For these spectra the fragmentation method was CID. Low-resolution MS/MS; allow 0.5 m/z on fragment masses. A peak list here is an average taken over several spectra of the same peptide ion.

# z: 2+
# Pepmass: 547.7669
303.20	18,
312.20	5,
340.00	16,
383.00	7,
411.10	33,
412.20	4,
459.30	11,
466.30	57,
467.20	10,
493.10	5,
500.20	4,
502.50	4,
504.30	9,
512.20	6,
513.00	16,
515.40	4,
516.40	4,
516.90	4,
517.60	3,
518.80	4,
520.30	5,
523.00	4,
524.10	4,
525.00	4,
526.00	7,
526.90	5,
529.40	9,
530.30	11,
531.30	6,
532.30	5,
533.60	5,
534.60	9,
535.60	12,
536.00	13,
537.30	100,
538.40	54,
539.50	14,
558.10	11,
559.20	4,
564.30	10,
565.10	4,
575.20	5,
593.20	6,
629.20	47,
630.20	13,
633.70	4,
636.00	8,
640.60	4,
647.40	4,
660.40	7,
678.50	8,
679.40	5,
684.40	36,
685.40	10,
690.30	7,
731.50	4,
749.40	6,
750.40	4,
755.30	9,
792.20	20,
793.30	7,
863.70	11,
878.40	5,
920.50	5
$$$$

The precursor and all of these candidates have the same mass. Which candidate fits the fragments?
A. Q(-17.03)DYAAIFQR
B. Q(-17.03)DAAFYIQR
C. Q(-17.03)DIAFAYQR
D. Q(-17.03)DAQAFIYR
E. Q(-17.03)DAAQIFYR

Select C (Q(-17.03)DIAFAYQR). Matching b and y ions: 4 for A, 5 for B, 11 for C, 1 for D and 1 for E.

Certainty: 0.99
Assigned peaks: {"537.30": "y4", "466.30": "y3", "629.20": "b6", "684.40": "y5", "411.10": "b4", "792.20": "b7", "303.20": "y2", "340.00": "b3", "630.20": "b6+i", "558.10": "b5", "685.40": "y5+i", "467.20": "y3+i", "755.30": "y6", "793.30": "b7+i", "920.50": "b8", "312.20": "a3", "559.20": "b5+i", "412.20": "b4+i"}